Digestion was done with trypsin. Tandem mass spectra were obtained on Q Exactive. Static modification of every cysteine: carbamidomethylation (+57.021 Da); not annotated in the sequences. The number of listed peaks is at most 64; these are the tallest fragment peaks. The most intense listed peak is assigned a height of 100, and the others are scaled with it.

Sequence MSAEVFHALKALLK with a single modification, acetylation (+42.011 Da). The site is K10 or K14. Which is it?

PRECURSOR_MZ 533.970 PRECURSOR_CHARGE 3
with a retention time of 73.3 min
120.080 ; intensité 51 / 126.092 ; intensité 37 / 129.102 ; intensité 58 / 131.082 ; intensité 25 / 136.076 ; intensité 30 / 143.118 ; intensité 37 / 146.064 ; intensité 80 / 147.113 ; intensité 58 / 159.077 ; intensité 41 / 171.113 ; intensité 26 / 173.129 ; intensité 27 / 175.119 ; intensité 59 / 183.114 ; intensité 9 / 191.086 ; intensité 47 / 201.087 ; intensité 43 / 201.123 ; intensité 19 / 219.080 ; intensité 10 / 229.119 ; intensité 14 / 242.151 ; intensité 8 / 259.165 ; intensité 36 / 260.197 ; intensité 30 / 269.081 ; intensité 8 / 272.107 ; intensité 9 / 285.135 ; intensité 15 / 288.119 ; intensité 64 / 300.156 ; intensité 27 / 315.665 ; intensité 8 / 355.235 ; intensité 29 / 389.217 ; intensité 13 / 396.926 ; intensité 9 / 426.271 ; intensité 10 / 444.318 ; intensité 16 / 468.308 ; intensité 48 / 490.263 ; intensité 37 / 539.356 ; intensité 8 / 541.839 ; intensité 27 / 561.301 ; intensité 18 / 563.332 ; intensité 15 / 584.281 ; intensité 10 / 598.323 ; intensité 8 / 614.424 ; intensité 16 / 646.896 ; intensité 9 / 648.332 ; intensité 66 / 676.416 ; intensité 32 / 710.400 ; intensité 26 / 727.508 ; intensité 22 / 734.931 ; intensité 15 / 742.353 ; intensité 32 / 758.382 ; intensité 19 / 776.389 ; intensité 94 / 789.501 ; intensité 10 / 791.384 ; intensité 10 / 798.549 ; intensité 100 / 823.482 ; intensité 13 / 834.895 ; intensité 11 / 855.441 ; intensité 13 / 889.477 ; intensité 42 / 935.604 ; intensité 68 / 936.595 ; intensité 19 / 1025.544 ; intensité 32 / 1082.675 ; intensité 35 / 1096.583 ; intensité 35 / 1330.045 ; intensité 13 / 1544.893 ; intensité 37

The site is K10, that is, MSAEVFHALK(ac)ALLK. y1 at 147.113, y2 at 260.197 and y4 at 444.318: consistent with K10, not with K14.

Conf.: fairly high
Annotated peaks: 798.549 [y7], 935.604 [y8], 288.119 [int SAE], 147.113 [y1], 129.102 [y1-H2O], 120.080 [imm(F)], 468.308 [y8 2+], 191.086 [a2], 126.092 [imm(K(ac)-NH3)], 143.118 [imm(K(ac))], 1082.675 [y9], 260.197 [y2], 355.235 [int ALK(ac)], 300.156 [int AEV], 541.839 [y9 2+], 727.508 [y6], 614.424 [y5], 444.318 [y4], 734.931 [y13 2+], 426.271 [int ALK(ac)A], 219.080 [b2], 646.896 [y11-H2O 2+], 272.107 [b3-H2O]